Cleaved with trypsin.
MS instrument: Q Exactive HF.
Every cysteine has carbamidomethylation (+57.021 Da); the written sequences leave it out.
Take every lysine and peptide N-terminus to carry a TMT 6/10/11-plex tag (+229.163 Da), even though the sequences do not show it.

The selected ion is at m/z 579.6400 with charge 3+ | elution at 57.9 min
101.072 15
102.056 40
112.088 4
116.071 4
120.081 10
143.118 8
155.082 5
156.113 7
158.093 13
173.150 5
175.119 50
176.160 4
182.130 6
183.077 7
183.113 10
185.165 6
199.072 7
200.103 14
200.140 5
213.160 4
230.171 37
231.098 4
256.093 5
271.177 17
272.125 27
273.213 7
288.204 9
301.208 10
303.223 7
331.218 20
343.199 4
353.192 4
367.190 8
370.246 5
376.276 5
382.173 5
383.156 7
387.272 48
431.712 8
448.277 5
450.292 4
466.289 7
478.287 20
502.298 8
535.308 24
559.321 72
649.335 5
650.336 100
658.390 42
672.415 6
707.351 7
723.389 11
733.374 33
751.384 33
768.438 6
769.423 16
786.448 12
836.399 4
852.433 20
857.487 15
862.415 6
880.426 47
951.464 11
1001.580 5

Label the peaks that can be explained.
ion	m/z
y1	175.119
y2	288.204
y3	387.272
y4	502.298
y5	559.321
y6	658.390
y7	786.448
y8	857.487
b1	331.218
b2	478.287
b3	535.308
b4	650.336
b5	751.384
b6	880.426
b7	951.464
y1-NH3	158.093
y2-NH3	271.177
y3-NH3	370.246
y7-H2O	768.438
y7-NH3	769.423
b5-H2O	733.374
b6-H2O	862.415
a1	303.223
a2	450.292
a5	723.389
a6	852.433
int. VL-CO	185.165
int. AQ	200.103
int. VL	213.160
int. TE	231.098
int. VGD	272.125
immonium Q	101.072
immonium E	102.056
immonium R-NH3	112.088
immonium F	120.081
whole tag	230.171

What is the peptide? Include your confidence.
TFGDTEAQVGDVLR
Est. probability: 99%
Other possibilities: -

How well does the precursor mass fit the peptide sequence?
That is an error of +2.2 ppm, since the calculated m/z is 579.6387.

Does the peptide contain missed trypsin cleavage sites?
It has none.

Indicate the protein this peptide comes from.
Obscurin (Obscn, A2AAJ9), residues 5852 to 5865.

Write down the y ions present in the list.
y1, y2, y3, y4, y5, y6, y7 and y8.